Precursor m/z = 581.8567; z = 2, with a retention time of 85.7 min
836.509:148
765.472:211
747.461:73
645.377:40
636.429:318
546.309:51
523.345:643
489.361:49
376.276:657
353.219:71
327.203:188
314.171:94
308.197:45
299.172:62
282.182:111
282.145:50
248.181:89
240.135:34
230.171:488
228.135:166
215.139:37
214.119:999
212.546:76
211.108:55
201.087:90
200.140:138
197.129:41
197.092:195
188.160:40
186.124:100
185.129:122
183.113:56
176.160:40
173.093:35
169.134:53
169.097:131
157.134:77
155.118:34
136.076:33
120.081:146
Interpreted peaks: 376.276 (y1 +K[TMT6plex]), 523.345 (y2 +F), 636.429 (y3 +L), 765.472 (y4 +E), 836.509 (y5 +A), 214.119 (b2 +VN), 327.203 (b3 +L), 747.461 (y4-H2O), 197.092 (b2-NH3), 186.124 (a2), 157.134 (int LA-CO), 173.093 (int AE-CO), 185.129 (int LA), 200.140 (int NL-CO), 201.087 (int AE), 228.135 (int NL), 299.172 (int NLA), 314.171 (int LAE), 120.081 (imm(F)), 230.171 (cleaved tag)
Interpretation: VNLAELFK[TMT6plex] (prob. 99%)
PTMs: a TMT 6/10/11-plex tag on K8
Chemical formula: C52[13C]4H92N11[15N]O14
Monoisotopic mass: 1161.6960 Da
Error: +2.4 ppm
Explained intensity: 81%
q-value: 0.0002
Protein: Peroxiredoxin-5, mitochondrial (Prdx5, P99029)
Species: Mus musculus

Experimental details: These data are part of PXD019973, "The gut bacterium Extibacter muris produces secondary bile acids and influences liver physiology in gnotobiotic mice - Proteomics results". The sample was obtained from Mus musculus. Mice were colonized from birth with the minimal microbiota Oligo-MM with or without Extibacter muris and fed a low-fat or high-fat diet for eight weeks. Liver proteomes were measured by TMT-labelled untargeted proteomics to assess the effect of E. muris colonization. Experimental condition: material: liver. The digesting enzyme was trypsin. Analysis was carried out on Q Exactive HF.